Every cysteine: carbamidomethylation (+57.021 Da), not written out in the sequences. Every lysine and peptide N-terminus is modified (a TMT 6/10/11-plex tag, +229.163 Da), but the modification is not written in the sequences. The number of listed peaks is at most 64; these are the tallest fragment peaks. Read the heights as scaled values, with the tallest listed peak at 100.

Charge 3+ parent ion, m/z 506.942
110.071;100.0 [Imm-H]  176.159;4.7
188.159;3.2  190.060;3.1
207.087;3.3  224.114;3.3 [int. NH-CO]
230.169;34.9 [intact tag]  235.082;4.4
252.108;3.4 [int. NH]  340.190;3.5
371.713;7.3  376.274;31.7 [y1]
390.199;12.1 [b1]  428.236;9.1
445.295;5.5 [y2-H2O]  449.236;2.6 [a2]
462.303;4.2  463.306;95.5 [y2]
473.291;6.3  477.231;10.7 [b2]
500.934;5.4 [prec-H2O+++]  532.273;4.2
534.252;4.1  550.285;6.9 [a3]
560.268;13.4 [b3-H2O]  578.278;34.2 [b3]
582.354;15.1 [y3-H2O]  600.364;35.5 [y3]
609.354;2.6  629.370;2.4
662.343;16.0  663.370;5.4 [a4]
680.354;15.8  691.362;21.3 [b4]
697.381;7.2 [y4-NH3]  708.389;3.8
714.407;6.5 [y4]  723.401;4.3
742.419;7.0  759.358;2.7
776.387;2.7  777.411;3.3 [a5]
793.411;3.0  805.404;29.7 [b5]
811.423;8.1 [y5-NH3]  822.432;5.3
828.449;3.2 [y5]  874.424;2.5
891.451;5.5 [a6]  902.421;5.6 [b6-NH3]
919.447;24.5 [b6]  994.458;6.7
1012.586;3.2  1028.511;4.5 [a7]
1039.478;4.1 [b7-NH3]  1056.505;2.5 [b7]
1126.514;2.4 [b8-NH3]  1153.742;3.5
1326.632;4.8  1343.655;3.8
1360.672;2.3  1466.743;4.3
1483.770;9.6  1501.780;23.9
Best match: CSTLNNHSK
Confidence in the match: high, 99%
Modified residues: only the fixed ones
Elemental formula: C57[13C]8H109N17[15N]2O20S
Monoisotopic mass: 1517.8026 Da
Share of listed intensity explained: 74%
Bond coverage: 8 of 8
Source protein: Tektin (NEMVEDRAFT_v1g229523, A7S6M2)
Precursor neutral mass: 1517.804 Da
Order taken from the database: none

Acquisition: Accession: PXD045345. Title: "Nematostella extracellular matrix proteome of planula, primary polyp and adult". The sample analysed here came from Nematostella vectensis. Sample conditions: material: decellularized mesoglea (extracellular matrix). The digest was prepared with trypsin. Instrument for these spectra: Q Exactive.